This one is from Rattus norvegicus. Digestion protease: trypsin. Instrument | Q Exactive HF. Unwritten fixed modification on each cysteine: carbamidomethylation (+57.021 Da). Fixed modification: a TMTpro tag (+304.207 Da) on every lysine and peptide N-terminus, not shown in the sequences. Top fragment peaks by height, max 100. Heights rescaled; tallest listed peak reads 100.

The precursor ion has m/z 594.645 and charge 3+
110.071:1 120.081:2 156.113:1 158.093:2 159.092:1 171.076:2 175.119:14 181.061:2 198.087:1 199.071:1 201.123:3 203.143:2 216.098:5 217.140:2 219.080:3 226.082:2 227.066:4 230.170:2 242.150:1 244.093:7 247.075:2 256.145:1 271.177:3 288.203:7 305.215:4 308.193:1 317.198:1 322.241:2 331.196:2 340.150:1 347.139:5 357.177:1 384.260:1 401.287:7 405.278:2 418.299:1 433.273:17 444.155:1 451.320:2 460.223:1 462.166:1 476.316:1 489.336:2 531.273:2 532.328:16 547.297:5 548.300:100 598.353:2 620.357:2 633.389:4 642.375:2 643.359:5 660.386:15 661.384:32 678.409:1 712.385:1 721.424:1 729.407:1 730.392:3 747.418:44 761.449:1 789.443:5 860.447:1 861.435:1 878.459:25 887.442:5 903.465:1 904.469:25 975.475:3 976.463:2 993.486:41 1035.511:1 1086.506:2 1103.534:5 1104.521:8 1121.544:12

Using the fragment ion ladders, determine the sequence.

Precursor (3+) at m/z 594.645: neutral mass 1780.913 Da.

For the y series, read from the C-terminus and start from water plus a proton (19.018):
y1 175.119: +156.101 = R
y2 288.203: +113.084 = L/I
y3 401.287: +113.084 = L/I
y4 532.328: +131.041 = M
y5 660.386: +128.058 = Q
y6 747.418: +87.032 = S
y7 878.459: +131.041 = M
y8 993.486: +115.027 = D
y9 1121.544: +128.058 = Q
MH+ - last y ion: 660.38 = unidentified residues

In the b series, reading runs from the N-terminus and begins at a proton (1.007):
b1 433.273: +432.266 = Q with the terminal +304.21
b2 548.300: +115.027 = D
b3 661.384: +113.084 = L/I
b4 789.443: +128.059 = Q
b5 904.469: +115.026 = D
b6 1035.511: +131.042 = M

Peptide: QDLQDMSQMILR | calculated mass: 1780.914 Da. The ladders do not distinguish L from I.

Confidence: 0.99
Matched peaks:
| m/z | ion |
|---|---|
| 158.093 | y1-NH3 |
| 175.119 | y1 |
| 198.087 | int(SQ-H2O) |
| 216.098 | int(SQ) |
| 219.080 | int(MS) |
| 242.150 | int(LQ) |
| 244.093 | int(QD) |
| 247.075 | int(DM) |
| 271.177 | y2-NH3 |
| 288.203 | y2 |
| 305.215 | tag ion |
| 347.139 | int(MSQ) |
| 357.177 | int(DLQ) |
| 384.260 | y3-NH3 |
| 401.287 | y3 |
| 405.278 | a1 |
| 433.273 | b1 |
| 460.223 | int(SQMI) |
| 462.166 | int(QDMS) |
| 531.273 | b2-NH3 |
| 532.328 | y4 |
| 548.300 | b2 |
| 633.389 | a3 |
| 643.359 | y5-NH3 |
| 660.386 | y5 |
| 661.384 | b3 |
| 729.407 | y6-H2O |
| 730.392 | y6-NH3 |
| 747.418 | y6 |
| 761.449 | a4 |
| 789.443 | b4 |
| 860.447 | y7-H2O |
| 861.435 | y7-NH3 |
| 878.459 | y7 |
| 887.442 | b5-NH3 |
| 904.469 | b5 |
| 975.475 | y8-H2O |
| 976.463 | y8-NH3 |
| 993.486 | y8 |
| 1035.511 | b6 |
| 1103.534 | y9-H2O |
| 1121.544 | y9 |